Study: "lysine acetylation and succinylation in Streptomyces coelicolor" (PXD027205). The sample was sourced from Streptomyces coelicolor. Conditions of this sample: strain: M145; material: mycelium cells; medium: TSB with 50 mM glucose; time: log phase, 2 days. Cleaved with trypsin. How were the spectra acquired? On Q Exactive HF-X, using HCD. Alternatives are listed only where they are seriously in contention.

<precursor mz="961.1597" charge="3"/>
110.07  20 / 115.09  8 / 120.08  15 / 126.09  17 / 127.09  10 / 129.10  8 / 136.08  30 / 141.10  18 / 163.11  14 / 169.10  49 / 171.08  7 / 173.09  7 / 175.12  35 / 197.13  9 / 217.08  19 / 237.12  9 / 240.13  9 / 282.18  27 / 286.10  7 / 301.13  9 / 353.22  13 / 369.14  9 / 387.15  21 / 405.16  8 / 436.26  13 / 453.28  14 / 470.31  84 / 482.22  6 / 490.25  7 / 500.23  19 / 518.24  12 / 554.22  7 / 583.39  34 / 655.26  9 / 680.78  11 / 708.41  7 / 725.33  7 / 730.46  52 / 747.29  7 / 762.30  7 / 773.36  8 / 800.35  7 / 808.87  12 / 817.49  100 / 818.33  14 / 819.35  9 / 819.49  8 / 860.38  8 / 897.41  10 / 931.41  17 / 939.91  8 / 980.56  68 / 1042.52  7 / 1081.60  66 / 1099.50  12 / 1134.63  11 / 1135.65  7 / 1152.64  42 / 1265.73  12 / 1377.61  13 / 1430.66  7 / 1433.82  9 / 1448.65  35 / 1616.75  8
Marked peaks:
175.12  y1
470.31  y4
583.39  y5
730.46  y6
817.49  y7
980.56  y8
1081.60  y9
1152.64  y10
1265.73  y11
1433.82  y13
217.08  b2
405.16  b4
518.24  b5
1377.61  b12
1448.65  b13
773.36  b14++
1616.75  b15
808.87  b15++
453.28  y4-NH3
1134.63  y10-H2O
286.10  b3-H2O
387.15  b4-H2O
500.23  b5-H2O
490.25  a5
141.10  internal AP-CO
169.10  internal AP
173.09  internal AT
197.13  internal PV
240.13  internal APA
282.18  internal PAL
353.22  internal APAL
110.07  immonium H
120.08  immonium F
136.08  immonium Y
Leading candidate: TDSTIIYTHTDEAPALATYSFLPVVR [0.99]
Formula: C131H201N31O42
Calculated mass: 2880.4545 Da
Share of listed intensity explained: 76%
Backbone bonds with an ion: 15 of 25
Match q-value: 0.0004
Protein: Isocitrate dehydrogenase [NADP] (idh, Q9KZF3)
Position in protein: 2-27
Species: Streptomyces coelicolor
Measured neutral mass: 2880.457 Da
Order taken from the database: T1-D2, S3-T4, I6-E12, P23-V25